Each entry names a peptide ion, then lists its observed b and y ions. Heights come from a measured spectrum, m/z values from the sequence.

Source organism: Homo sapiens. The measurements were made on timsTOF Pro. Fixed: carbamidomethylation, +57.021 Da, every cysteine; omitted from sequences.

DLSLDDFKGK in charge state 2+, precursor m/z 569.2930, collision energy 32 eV
909.468|20 "y8+",
822.436|37 "y7+",
806.357|7 "b7+",
709.352|100 "y6+",
594.325|30 "y5+",
544.261|8 "b5+",
479.298|41 "y4+",
332.229|27 "y3+",
316.150|18 "b3+",
229.118|31 "b2+",
204.134|23 "y2+"

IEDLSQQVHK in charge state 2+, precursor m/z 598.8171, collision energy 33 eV
1083.543|51 "y9+",
954.500|49 "y8+",
913.463|27 "b8+",
839.473|41 "y7+",
814.394|9 "b7+",
726.389|96 "y6+",
686.336|42 "b6+",
639.357|40 "y5+",
511.299|100 "y4+",
383.240|46 "y3+",
358.161|60 "b3+",
284.172|68 "y2+",
243.134|73 "b2+"

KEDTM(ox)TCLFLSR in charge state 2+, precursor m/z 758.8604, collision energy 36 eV
1388.618|55 "y11+",
1342.602|25 "b11+",
1259.576|31 "y10+",
1255.570|16 "b10+",
1144.549|45 "y9+",
1043.501|31 "y8+",
995.417|8 "b8+",
896.466|32 "y7+",
795.418|65 "y6+",
722.303|53 "b6+",
635.388|53 "y5+",
621.255|31 "b5+",
522.303|56 "y4+",
474.219|35 "b4+",
375.235|35 "y3+",
373.172|28 "b3+",
262.151|100 "y2+",
258.145|89 "b2+"

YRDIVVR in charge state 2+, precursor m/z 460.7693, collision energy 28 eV
746.420|38 "b6+",
647.351|100 "b5+",
601.367|80 "y5+",
548.283|58 "b4+",
486.340|79 "y4+",
435.199|77 "b3+",
373.256|31 "y3+",
320.172|31 "b2+",
274.187|35 "y2+"

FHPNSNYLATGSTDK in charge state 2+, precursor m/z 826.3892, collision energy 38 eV
1367.644|25 "y13+",
955.473|54 "y9+",
792.410|11 "y8+",
679.326|14 "y7+",
608.289|53 "y6+",
450.219|59 "y4+",
382.187|47 "b3+",
285.135|100 "b2+"

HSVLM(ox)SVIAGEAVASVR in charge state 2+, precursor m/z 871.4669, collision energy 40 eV
1418.767|100 "y14+",
1305.683|36 "y13+",
1158.648|59 "y12+",
1071.616|57 "y11+",
1011.529|64 "b10+",
972.547|13 "y10+",
954.508|38 "b9+",
859.463|29 "y9+",
788.426|36 "y8+",
770.387|61 "b7+",
602.362|46 "y6+",
584.286|51 "b5+",
437.251|15 "b4+",
361.219|64 "y3+",
324.167|56 "b3+",
225.098|90 "b2+"

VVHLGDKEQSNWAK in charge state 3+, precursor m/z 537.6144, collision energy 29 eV
1275.633|7 "y11+",
1162.549|10 "y10+",
1105.527|28 "y9+",
990.500|25 "y8+",
878.473|52 "b8+",
862.405|28 "y7+",
756.384|48 "y13++",
733.363|19 "y6+",
732.865|57 "b13++",
706.849|100 "y12++",
697.347|58 "b12++",
638.320|72 "y11++",
621.336|17 "b6+",
605.304|50 "y5+",
604.307|19 "b11++",
581.778|92 "y10++",
553.267|80 "y9++",
518.272|81 "y4+",
506.309|39 "b5+",
495.754|34 "y8++",
449.287|23 "b4+",
404.229|54 "y3+",
336.203|70 "b3+"

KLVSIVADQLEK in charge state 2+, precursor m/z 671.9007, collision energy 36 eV
1214.699|44 "y11+",
1101.615|17 "y10+",
1067.646|17 "b10+",
1002.547|56 "y9+",
954.562|36 "b9+",
915.515|35 "y8+",
826.503|46 "b8+",
802.430|100 "y7+",
711.476|34 "b7+",
703.362|58 "y6+",
640.439|50 "b6+",
632.325|37 "y5+",
541.371|67 "b5+",
517.298|39 "y4+",
428.287|91 "b4+",
389.239|8 "y3+",
341.255|47 "b3+",
276.155|60 "y2+",
242.186|53 "b2+"

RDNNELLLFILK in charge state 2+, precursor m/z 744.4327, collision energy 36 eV
1341.753|19 "b11+",
1228.668|74 "b10+",
1115.584|100 "b9+",
968.516|84 "b8+",
859.602|18 "y7+",
855.432|75 "b7+",
742.348|72 "b6+",
633.433|38 "y5+",
629.264|41 "b5+",
520.349|58 "y4+",
500.221|41 "b4+",
386.178|38 "b3+",
373.281|73 "y3+",
272.135|34 "b2+",
260.197|95 "y2+"

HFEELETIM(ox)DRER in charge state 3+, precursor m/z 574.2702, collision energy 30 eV
999.478|15 "b8+",
886.394|44 "b7+",
792.372|32 "y12++",
785.346|57 "b6+",
722.325|22 "y5+",
718.838|55 "y11++",
656.304|35 "b5+",
654.317|66 "y10++",
631.274|28 "b10++",
575.290|60 "y4+",
573.760|87 "b9++",
543.220|49 "b4+",
500.243|44 "b8++",
468.732|60 "y7++",
460.263|43 "y3+",
443.701|38 "b7++",
418.208|41 "y6++",
414.177|40 "b3+",
304.162|37 "y2+",
288.148|100 "y4++",
285.135|71 "b2+",
230.635|57 "y3++"

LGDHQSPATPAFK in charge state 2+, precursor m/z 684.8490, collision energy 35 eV
1222.585|8 "b12+",
1083.558|35 "y10+",
1075.517|45 "b11+",
946.499|63 "y9+",
907.427|38 "b9+",
818.441|41 "y8+",
806.379|46 "b8+",
735.342|50 "b7+",
731.409|100 "y7+",
638.289|64 "b6+",
563.319|26 "y5+",
551.257|45 "b5+",
462.271|85 "y4+",
423.199|28 "b4+",
365.218|40 "y3+",
294.181|58 "y2+"

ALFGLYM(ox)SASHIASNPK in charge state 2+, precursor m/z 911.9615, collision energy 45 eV
1321.620|14 "y12+",
1194.561|7 "b11+",
1158.557|15 "y11+",
1011.522|32 "y10+",
970.470|6 "b9+",
924.490|26 "y9+",
899.433|45 "b8+",
853.453|18 "y8+",
812.401|22 "b7+",
766.421|44 "y7+",
665.366|33 "b6+",
629.362|70 "y6+",
516.278|61 "y5+",
502.302|76 "b5+",
445.241|27 "y4+",
389.218|100 "b4+",
358.208|26 "y3+",
332.197|47 "b3+",
244.166|59 "y2+"

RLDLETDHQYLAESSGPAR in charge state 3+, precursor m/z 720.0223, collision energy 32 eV
1108.538|62 "b9+",
1050.521|9 "y10+",
980.480|13 "b8+",
887.458|48 "y9+",
887.424|25 "y16++",
843.421|34 "b7+",
774.374|56 "y8+",
728.365|99 "b12++",
703.337|52 "y7+",
692.846|93 "b11++",
658.323|53 "y12++",
636.304|56 "b10++",
627.346|23 "b5+",
574.294|22 "y6+",
554.773|100 "b9++",
490.743|68 "b8++",
487.262|24 "y5+",
385.219|19 "b3+",
270.192|61 "b2+"